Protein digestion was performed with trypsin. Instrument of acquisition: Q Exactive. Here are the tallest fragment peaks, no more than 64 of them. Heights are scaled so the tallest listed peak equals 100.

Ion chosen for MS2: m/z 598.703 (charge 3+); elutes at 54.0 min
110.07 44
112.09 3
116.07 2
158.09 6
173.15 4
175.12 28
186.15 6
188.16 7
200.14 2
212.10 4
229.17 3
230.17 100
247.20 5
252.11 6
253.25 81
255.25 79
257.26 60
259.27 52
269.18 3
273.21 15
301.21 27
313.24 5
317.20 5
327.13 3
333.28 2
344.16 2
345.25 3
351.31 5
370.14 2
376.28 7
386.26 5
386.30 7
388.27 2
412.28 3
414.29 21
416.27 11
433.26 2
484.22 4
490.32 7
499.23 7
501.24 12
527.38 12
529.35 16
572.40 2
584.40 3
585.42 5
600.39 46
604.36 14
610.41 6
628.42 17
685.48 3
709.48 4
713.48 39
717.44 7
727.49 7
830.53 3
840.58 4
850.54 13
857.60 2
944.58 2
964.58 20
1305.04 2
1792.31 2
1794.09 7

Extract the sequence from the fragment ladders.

Precursor at m/z 598.703 and 3+, hence neutral mass 1793.087 Da.

We read the y series from the C-terminus, starting from water plus a proton (19.018):
y1 376.28: +357.26 = K(+229.16)
y2 490.32: +114.04 = N
y3 604.36: +114.04 = N
y4 717.44: +113.08 = L/I
y5 830.53: +113.09 = L/I
y6 944.58: +114.05 = N
Difference between MH+ and the last y ion: 849.51 = an unresolved gap

In the b series, reading runs from the N-terminus and begins at a proton (1.007):
b1 317.20: +316.19 = S with the terminal +229.16
b2 416.27: +99.07 = V
b3 529.35: +113.08 = L/I
b4 600.39: +71.04 = A
b5 713.48: +113.09 = L/I
b6 850.54: +137.06 = H
b7 964.58: +114.04 = N

The spectrum matches [TMT6plex]-SVIALHNLINNK[TMT6plex], whose calculated mass is 1793.093 Da. These steps cannot tell L from I.

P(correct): 99%
Matched peaks: 230.17 -> cleaved tag, 600.39 -> b4, 110.07 -> imm. H, 713.48 -> b5, 964.58 -> b7, 529.35 -> b3, 604.36 -> y3, 850.54 -> b6, 416.27 -> b2, 490.32 -> y2, 1794.09 -> prec, 376.28 -> y1, 717.44 -> y4, 317.20 -> b1, 830.53 -> y5, 685.48 -> a5, 388.27 -> a2, 572.40 -> a4, 944.58 -> y6